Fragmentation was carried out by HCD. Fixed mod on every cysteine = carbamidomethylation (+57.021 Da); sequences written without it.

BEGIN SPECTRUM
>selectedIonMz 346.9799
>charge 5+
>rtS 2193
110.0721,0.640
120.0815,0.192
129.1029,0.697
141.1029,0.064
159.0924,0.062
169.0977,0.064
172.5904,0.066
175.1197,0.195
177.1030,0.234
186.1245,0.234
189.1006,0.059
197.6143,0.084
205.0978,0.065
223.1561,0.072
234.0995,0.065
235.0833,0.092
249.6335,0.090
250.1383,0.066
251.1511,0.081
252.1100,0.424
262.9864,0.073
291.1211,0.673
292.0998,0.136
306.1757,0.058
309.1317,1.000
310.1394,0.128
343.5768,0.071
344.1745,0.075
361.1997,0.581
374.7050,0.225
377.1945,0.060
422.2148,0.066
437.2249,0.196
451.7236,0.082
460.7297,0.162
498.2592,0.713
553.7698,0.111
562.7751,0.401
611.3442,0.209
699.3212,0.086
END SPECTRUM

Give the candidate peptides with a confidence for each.
HNGLGKGFGDHIHWR (0.99)

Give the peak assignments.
[(110.07, "imm H"), (120.08, "imm F"), (159.09, "imm W"), (172.59, "y2-17^2"), (175.12, "y1"), (177.10, "internal-GF-28"), (186.12, "internal-GK"), (205.10, "internal-GF"), (223.16, "internal-HI-28"), (234.10, "b2-18"), (235.08, "b2-17"), (249.63, "y3^2"), (250.14, "y5^3"), (251.15, "internal-HI"), (252.11, "b2"), (291.12, "b3-18"), (306.18, "y4^2"), (309.13, "b3"), (343.58, "precursor-17^5"), (344.17, "y2-17"), (361.20, "y2"), (374.71, "y5^2"), (422.21, "b4"), (437.22, "y11^3"), (451.72, "y7-18^2"), (460.73, "y7^2"), (498.26, "y3"), (553.77, "y9-18^2"), (562.78, "y9^2"), (611.34, "y4")]

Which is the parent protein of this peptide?
Thioredoxin domain-containing protein 12 (TXNDC12, O95881), residues 27 to 41.

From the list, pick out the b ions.
b2, b3 and b4.

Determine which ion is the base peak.
At m/z 309.1317 the ion is b3, which denotes the first 3 residues (HNG), charge 1+.